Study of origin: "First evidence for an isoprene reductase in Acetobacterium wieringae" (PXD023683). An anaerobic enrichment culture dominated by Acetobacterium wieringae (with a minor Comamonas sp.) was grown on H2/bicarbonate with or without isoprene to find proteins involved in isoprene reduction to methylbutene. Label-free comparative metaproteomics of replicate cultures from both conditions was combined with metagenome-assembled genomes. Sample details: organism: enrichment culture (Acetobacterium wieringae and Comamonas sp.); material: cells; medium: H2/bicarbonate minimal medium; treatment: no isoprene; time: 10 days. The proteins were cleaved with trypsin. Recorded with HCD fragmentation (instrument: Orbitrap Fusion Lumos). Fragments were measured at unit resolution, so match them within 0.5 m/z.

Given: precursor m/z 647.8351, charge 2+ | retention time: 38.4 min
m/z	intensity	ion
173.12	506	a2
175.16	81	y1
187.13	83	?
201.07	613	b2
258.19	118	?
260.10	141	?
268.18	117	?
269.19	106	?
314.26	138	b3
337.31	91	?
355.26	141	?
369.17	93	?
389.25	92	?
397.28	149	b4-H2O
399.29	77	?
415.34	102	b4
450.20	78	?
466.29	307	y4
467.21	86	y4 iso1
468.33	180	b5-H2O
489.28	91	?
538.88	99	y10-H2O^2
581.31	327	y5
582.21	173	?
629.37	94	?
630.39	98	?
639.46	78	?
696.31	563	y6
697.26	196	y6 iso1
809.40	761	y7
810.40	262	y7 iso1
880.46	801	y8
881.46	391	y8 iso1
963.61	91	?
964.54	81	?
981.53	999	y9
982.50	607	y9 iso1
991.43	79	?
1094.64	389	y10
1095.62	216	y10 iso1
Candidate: SLLTAIDN[Deamidated]GFSR, probability 0.95
Mods: deamidation on N8 | Chemical formula: C56H91N15O20 | Calculated mass: 1293.6565 Da | Share of listed intensity explained: 80% | Bonds covered: 8 of 11 | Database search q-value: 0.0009 | Measured neutral mass: 1293.656 Da | Residues the ladder does not order: S1-L2, G9-S11